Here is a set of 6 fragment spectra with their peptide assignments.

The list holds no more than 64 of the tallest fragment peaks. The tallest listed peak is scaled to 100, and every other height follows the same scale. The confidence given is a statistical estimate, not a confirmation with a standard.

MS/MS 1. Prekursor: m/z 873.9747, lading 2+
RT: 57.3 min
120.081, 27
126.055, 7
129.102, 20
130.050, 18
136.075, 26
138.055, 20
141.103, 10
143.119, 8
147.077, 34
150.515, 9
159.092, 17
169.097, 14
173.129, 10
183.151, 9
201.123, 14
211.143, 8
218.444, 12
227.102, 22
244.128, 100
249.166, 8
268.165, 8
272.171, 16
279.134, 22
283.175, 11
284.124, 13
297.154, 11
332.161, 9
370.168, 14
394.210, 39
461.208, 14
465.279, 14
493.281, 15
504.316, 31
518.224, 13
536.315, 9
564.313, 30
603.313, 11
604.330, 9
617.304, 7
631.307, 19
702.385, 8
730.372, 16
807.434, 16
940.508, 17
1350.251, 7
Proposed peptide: VPAYEGIPIPPAQVAPQ
Probability correct: 90%
Mass error: -0.2 ppm; Explained intensity: 51%; Order not shown by the fragments: V1-A3, Y4-G6, P8-I9, P10-A15
Explained peaks: y2 (244.128), int PPAQ (394.210), y1 (147.077), int PPAQVA (564.313), imm(Y) (136.075), y2-NH3 (227.102), int PAYEGI (631.307), y1-NH3 (130.050), b9 (940.508), b7 (730.372), y8 (807.434), int PAYEG (518.224), y3-H2O (297.154), int PAY (332.161), a7 (702.385), b3 (268.165), b6 (617.304)

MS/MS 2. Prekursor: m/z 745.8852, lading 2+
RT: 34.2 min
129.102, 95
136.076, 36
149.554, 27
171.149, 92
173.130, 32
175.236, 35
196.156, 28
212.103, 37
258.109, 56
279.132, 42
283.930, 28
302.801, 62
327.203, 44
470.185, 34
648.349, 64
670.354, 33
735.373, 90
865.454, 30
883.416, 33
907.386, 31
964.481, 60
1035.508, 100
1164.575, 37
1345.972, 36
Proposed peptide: VVQEATQSGGVRPY
Probability correct: 90%
Mass error: +2.2 ppm; Explained intensity: 56%; Order not shown by the fragments: V1-Q3, T6-Q7, G9-R12, P13-Y14
Explained peaks: y10 (1035.508), a2 (171.149), y7 (735.373), y6 (648.349), y9 (964.481), int QE (258.109), b3 (327.203), y2 (279.132), y11 (1164.575), imm(Y) (136.076), b9-NH3 (883.416)

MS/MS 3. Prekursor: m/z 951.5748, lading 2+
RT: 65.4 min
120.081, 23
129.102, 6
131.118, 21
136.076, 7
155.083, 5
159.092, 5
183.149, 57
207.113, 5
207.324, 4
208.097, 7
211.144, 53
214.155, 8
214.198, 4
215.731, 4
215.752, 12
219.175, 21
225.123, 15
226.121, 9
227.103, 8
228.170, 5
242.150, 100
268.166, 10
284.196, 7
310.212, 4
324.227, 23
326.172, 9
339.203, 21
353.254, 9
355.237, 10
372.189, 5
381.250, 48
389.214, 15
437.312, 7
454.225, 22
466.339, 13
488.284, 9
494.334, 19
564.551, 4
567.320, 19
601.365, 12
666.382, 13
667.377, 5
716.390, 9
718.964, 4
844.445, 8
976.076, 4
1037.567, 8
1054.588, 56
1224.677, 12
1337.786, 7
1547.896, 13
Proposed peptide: LQIPIIGIPIQDLVNQK
Probability correct: 99%
Mass error: +0.0 ppm; Explained intensity: 59%; Order not shown by the fragments: L1-Q2, P4-I5, G7-I8, P9-I10, N15-K17
Explained peaks: b2 (242.150), y9 (1054.588), int PIIG (381.250), int IPI (324.227), int PIQD (454.225), int QIP (339.203), int PIIGI (494.334), y3 (389.214), b2-NH3 (225.123), int PIQDLV (666.382), y14 (1547.896), y11 (1224.677), y5 (601.365), int GIP (268.166), b3 (355.237), y4 (488.284), y6 (716.390), a2 (214.155), y7 (844.445), y9-NH3 (1037.567), y12 (1337.786), int IPII (437.312), int IIG (284.196), y1-H2O (129.102), y3-NH3 (372.189)

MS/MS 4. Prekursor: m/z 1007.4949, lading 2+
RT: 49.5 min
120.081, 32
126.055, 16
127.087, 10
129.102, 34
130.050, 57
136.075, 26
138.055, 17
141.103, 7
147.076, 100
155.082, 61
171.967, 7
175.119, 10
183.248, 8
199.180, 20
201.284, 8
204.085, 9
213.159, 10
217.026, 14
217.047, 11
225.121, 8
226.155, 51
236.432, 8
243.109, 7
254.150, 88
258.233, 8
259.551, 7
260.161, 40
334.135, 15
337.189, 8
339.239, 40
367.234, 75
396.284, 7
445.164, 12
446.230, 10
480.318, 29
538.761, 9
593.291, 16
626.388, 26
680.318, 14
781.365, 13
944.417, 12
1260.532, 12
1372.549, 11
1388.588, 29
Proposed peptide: KSETFSTYSDNQPGVLIQ
Probability correct: 90%
Mass error: +3.1 ppm; Explained intensity: 57%; Order not shown by the fragments: K1-T4, Y8-N11, P13-L16
Explained peaks: y1 (147.076), int PGV (254.150), int PGVL (367.234), y1-NH3 (130.050), y2 (260.161), imm(F) (120.081), b12 (1388.588), int PGVLI (480.318), y6 (626.388), imm(Y) (136.075), b5 (593.291), b6 (680.318), b7 (781.365), int SDNQ (445.164), b11 (1260.532), b4 (446.230)

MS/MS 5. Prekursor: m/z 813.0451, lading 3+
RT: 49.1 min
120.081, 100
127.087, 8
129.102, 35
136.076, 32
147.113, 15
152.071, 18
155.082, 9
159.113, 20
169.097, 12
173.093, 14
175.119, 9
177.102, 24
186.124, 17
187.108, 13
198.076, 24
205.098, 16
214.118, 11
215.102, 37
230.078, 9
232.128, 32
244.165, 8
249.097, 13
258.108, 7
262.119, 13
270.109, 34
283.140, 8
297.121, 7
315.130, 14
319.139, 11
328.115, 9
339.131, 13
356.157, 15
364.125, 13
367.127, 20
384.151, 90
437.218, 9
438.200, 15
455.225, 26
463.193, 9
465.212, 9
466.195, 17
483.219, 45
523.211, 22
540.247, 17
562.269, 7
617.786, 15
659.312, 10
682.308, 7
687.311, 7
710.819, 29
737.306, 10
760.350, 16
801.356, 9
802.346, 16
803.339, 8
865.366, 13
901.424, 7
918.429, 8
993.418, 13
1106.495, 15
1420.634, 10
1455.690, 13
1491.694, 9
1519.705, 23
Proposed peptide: SVEM(ox)HHQQLQEGVPGDNVGFNV
Probability correct: 98%
Mass error: +0.3 ppm; Explained intensity: 52%; Order not shown by the fragments: S1-V2, E3-M4, P14-F20, N21-V22
Explained peaks: imm(F) (120.081), int PGDN (384.151), int PGDNV (483.219), y2-NH3 (215.102), int PGD (270.109), y2 (232.128), b12²⁺ (710.819), b13 (1519.705), a2 (159.113), b13²⁺ (760.350), b10²⁺ (617.786), b9 (1106.495), int QEG (315.130), b8 (993.418), b7 (865.366), b2 (187.108), b2-H2O (169.097), y2-H2O (214.118), int GFN (319.139), b6 (737.306), b12 (1420.634), b4 (463.193), y9 (918.429), b11²⁺ (682.308), int QEG-H2O (297.121)

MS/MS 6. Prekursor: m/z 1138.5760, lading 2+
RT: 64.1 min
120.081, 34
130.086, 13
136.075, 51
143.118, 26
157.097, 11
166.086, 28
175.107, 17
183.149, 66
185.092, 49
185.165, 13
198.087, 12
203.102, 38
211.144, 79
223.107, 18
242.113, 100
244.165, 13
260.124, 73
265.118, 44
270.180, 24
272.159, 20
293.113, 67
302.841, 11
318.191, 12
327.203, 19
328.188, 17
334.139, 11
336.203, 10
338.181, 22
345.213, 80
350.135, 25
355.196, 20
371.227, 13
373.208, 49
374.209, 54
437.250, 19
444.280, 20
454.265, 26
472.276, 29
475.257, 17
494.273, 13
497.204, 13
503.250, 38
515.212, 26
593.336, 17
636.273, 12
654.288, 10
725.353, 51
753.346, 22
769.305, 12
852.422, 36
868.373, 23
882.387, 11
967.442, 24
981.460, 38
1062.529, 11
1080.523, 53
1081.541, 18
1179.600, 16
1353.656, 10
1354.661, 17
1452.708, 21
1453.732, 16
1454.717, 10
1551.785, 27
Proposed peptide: TTGIVLDSGDGVTHVVPIYEGF
Probability correct: 90%
Mass error: +0.1 ppm; Explained intensity: 56%; Order not shown by the fragments: L6-H14, P17-I18, Y19-E20
Explained peaks: b3-H2O (242.113), a4 (345.213), b3 (260.124), int PIY (374.209), y6 (725.353), imm(Y) (136.075), b4 (373.208), b2-H2O (185.092), b2 (203.102), int PIYE (503.250), imm(F) (120.081), b5 (472.276), y1 (166.086), b16 (1551.785), b5-H2O (454.265), y4 (515.212), int YEG (350.135), int GIV (270.180), int VTH (338.181), int TGI (272.159), a5 (444.280), b4-H2O (355.196), int VTHV (437.250), y2 (223.107), a2 (175.107), int VLD (328.188), y4-H2O (497.204), int TGIV (371.227), y3-H2O (334.139), b14 (1353.656), int HVV (336.203)

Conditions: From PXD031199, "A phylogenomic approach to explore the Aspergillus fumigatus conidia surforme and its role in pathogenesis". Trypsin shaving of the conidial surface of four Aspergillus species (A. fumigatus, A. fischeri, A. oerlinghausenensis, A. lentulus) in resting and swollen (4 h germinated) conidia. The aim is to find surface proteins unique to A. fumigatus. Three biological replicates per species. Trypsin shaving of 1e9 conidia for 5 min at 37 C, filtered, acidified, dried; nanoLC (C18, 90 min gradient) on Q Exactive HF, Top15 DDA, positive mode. The digestion used trypsin. Mass spectrometer used: Q Exactive HF.